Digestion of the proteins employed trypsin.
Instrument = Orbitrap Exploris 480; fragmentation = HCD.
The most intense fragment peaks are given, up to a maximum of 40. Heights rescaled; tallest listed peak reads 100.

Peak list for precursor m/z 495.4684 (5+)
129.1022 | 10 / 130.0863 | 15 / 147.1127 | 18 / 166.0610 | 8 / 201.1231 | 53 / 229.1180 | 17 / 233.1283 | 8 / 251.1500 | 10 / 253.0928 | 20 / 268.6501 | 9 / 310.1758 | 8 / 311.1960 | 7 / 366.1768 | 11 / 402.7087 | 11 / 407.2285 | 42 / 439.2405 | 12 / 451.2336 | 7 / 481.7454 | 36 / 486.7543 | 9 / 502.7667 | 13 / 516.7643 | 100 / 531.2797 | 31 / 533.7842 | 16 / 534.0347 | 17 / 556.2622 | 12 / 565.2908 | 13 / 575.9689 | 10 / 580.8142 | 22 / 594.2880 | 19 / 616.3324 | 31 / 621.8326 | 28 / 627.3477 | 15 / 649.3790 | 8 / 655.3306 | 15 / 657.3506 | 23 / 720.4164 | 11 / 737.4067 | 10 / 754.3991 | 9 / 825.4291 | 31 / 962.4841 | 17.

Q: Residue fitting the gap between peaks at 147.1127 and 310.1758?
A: The difference is 163.0631, which corresponds to tyrosine (Y), residue mass 163.0633.

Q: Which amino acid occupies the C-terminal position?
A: Lysine, i.e. K.

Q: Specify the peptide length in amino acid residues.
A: Residues: 22.

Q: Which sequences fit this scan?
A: DIIHDPGRGAPLAVVHFRDPYK (near certain)

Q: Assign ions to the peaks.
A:
147.1127 y1
310.1758 y2
407.2285 y3
825.4291 y6
962.4841 y7
481.7454 y7++
531.2797 y8++
580.8142 y9++
616.3324 y10++
627.3477 y17+++
229.1180 b2
594.2880 b5
516.7643 b10++
565.2908 b11++
621.8326 b12++
657.3506 b13++
129.1022 y1-H2O
130.0863 y1-NH3
201.1231 a2
251.1500 internal-IH
253.0928 internal-HD
366.1768 internal-IHD
439.2405 internal-PGRGA
556.2622 internal-HFRD

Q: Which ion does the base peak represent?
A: Identity of m/z 516.7643: b10++ - the first 10 residues (DIIHDPGRGA), charge 2+.

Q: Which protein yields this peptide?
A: Large ribosomal subunit protein uL2 (LOC113492691, A0A7E5VCT2), residues 47 to 68.